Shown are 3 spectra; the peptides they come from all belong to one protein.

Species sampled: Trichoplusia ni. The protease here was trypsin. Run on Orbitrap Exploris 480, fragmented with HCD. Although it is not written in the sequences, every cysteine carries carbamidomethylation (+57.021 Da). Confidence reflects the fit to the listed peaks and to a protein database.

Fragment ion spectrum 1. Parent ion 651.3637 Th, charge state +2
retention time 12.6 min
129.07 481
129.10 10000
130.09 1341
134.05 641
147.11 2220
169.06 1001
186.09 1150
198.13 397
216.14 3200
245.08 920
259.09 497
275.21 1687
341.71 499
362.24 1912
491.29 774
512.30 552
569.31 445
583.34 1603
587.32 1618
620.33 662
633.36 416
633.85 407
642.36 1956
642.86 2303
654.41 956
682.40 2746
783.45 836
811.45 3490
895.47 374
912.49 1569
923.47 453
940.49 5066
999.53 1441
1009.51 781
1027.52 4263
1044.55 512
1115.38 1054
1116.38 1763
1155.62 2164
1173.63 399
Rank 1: RVANAAVEESKK, probability 99%
Explained peaks: [(129.10, "y1-H2O+"), (130.09, "y1-NH3+"), (147.11, "y1+"), (186.09, "internal-AN"), (198.13, "internal-SK-H2O"), (216.14, "internal-SK"), (259.09, "internal-EE"), (275.21, "y2+"), (341.71, "b7++"), (362.24, "y3+"), (491.29, "y4+"), (512.30, "b5+"), (569.31, "b11-H2O++"), (583.34, "b6+"), (620.33, "y5+"), (642.36, "precursor-H2O++"), (642.86, "precursor-NH3++"), (654.41, "a7+"), (682.40, "b7+"), (783.45, "a8+"), (811.45, "b8+"), (912.49, "a9+"), (923.47, "b9-NH3+"), (940.49, "b9+"), (999.53, "a10+"), (1009.51, "b10-H2O+"), (1027.52, "b10+"), (1155.62, "b11+")]

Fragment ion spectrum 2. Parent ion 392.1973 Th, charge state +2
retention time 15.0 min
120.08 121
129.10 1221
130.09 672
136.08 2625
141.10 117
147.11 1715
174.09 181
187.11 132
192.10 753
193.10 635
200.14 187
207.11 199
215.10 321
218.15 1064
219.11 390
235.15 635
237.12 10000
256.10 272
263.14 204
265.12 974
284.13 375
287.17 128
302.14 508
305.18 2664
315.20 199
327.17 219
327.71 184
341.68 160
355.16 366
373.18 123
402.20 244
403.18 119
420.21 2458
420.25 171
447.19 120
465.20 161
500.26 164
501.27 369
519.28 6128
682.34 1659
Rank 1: TYVDSAK, probability 99%
Explained peaks: [(129.10, "y1-H2O+"), (130.09, "y1-NH3+"), (136.08, "imm(Y)"), (147.11, "y1+"), (187.11, "internal-VD-CO"), (200.14, "y2-H2O+"), (215.10, "internal-VD"), (218.15, "y2+"), (235.15, "internal-YV-CO"), (237.12, "a2+"), (263.14, "internal-YV"), (265.12, "b2+"), (284.13, "internal-VDS-H2O"), (287.17, "y3-H2O+"), (302.14, "internal-VDS"), (305.18, "y3+"), (341.68, "y6++"), (373.18, "internal-VDSA"), (402.20, "y4-H2O+"), (403.18, "y4-NH3+"), (420.21, "y4+"), (465.20, "internal-YVDS"), (501.27, "y5-H2O+"), (519.28, "y5+"), (682.34, "y6+")]

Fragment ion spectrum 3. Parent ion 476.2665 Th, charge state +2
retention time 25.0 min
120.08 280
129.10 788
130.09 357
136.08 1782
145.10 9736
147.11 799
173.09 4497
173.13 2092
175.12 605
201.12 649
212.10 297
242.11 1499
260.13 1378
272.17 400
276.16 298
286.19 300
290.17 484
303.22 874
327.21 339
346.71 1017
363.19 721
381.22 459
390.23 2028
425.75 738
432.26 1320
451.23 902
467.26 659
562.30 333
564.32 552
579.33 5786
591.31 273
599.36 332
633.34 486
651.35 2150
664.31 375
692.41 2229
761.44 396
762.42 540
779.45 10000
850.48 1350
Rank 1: TASLFERK, probability 99%
Explained peaks: [(120.08, "imm(F)"), (129.10, "y1-H2O+"), (130.09, "y1-NH3+"), (145.10, "a2+"), (147.11, "y1+"), (173.09, "b2+"), (173.13, "internal-SL-CO"), (201.12, "internal-SL"), (242.11, "b3-H2O+"), (260.13, "b3+"), (286.19, "y2-NH3+"), (290.17, "y4++"), (303.22, "y2+"), (346.71, "y5++"), (381.22, "y6-H2O++"), (390.23, "y6++"), (425.75, "y7++"), (432.26, "y3+"), (467.26, "precursor-H2O++"), (562.30, "y4-NH3+"), (579.33, "y4+"), (692.41, "y5+"), (761.44, "y6-H2O+"), (762.42, "y6-NH3+"), (779.45, "y6+"), (850.48, "y7+")]

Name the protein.
Perilipin-4-like isoform X1 (LOC113502218, A0A7E5WFK9).

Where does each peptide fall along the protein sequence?
TASLFERK (16-23), TYVDSAK (193-199), RVANAAVEESKK (1019-1030).

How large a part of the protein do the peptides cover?
27 of 1115 residues, which is 2%.